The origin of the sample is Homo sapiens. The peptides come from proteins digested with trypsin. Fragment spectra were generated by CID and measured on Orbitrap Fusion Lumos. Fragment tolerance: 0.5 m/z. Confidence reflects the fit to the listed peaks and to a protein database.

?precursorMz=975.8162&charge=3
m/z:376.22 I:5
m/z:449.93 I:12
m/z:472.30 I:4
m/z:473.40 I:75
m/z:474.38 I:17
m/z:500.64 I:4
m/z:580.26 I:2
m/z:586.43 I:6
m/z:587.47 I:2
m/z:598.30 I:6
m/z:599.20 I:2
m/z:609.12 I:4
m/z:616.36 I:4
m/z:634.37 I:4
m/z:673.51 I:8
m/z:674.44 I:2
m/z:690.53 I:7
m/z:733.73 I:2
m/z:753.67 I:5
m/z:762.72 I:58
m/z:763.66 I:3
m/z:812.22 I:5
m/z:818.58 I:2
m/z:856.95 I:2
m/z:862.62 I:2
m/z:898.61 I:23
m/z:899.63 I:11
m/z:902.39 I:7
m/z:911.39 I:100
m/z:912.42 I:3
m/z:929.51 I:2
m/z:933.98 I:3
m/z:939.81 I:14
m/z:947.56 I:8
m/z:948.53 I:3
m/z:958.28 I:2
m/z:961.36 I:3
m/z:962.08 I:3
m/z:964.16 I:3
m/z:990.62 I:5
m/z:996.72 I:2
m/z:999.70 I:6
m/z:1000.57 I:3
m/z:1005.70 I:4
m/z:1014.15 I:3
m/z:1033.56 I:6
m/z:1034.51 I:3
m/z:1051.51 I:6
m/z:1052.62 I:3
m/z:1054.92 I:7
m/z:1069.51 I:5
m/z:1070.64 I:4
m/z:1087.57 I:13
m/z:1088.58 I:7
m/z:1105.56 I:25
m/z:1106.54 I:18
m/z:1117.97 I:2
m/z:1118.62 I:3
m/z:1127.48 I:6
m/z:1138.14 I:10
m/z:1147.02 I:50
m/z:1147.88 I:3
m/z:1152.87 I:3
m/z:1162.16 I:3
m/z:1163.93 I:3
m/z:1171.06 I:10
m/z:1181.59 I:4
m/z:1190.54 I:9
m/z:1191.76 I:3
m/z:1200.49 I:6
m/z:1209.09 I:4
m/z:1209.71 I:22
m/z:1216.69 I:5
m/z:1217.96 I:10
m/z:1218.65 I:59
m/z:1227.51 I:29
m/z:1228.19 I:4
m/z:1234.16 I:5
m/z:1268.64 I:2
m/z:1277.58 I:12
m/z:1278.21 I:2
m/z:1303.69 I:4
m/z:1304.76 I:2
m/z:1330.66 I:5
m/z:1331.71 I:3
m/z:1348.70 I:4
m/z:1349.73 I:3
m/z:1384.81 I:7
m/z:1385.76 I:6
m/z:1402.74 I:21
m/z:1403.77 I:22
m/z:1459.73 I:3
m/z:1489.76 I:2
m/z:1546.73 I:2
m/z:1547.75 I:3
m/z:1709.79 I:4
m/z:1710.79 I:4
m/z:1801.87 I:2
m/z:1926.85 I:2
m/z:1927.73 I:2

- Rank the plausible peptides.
  TASISSSPSEGTPTVGSYGC[+57.0215]TPQSLPK[+229.1629]
Assignment confidence: near certain

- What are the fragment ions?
  911.39: y15++
473.40: y2
762.72: y12++
1147.02: y20++
1227.51: b25++
1105.56: b12
898.61: y6
1403.77: y26-H2O++
1402.74: b15
1106.54: b12 isotope
474.38: y2 isotope
1087.57: b12-H2O
449.93: y6++
1277.58: y23++
899.63: y6 isotope
1190.54: y21++
947.56: b10
673.51: y4
1088.58: b12-H2O isotope
999.70: y7
586.43: y3
812.22: y13++
1216.69: y9
1303.69: b14
616.36: b7-H2O
1710.79: b18 isotope
1709.79: b18
634.37: b7
948.53: b10 isotope
1000.57: y7 isotope
1547.75: b17 isotope
964.16: b20++
1459.73: b16
818.58: b9
1546.73: b17
674.44: y4 isotope
1927.73: b20 isotope
587.47: y3 isotope
1926.85: b20
1304.76: b14 isotope
929.51: b10-H2O

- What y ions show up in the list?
  y2, y3, y4, y6, y7, y9, y12, y13, y15, y20, y21 and y23.

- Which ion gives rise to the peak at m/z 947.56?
  That's b10 at m/z 947.56, in other words the first 10 residues (TASISSSPSE), charge 1+.

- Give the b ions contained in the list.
  b7, b9, b10, b12, b14, b15, b16, b17, b18, b20 and b25.